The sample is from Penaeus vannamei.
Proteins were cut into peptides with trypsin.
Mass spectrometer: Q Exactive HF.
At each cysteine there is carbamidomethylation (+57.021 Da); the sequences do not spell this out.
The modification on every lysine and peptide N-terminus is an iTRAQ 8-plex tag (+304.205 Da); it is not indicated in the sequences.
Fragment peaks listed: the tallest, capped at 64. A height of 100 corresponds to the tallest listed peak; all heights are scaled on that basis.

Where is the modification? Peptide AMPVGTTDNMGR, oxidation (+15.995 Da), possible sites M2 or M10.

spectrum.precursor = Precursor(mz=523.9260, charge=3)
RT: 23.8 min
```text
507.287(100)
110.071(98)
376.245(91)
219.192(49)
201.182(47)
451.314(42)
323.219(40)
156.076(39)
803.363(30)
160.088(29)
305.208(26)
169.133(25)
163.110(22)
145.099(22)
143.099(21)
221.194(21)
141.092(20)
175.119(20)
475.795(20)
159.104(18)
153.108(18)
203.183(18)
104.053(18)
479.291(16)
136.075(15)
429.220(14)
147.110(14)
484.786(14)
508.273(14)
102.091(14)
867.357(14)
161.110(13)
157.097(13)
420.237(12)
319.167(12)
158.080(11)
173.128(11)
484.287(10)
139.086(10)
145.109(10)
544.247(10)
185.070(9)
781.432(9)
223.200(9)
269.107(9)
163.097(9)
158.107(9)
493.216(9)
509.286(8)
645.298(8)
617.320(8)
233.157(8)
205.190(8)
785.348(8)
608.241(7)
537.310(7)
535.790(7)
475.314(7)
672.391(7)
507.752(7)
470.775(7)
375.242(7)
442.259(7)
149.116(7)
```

The modification is on M10: AMPVGTTDNM[Oxidation]GR. The evidence from y(4) at 493.216, b(2) at 507.287 and y(8) at 867.357 fits M10 and not M2.

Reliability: very strong
Explained peaks: 175.119 y(1), 493.216 y(4), 608.241 y(5), 867.357 y(8), 376.245 b(1), 507.287 b(2), 429.220 y(4)-CH4SO, 544.247 y(5)-CH4SO, 803.363 y(8)-CH4SO, 479.291 a(2), 104.053 imm M, 305.208 tag ion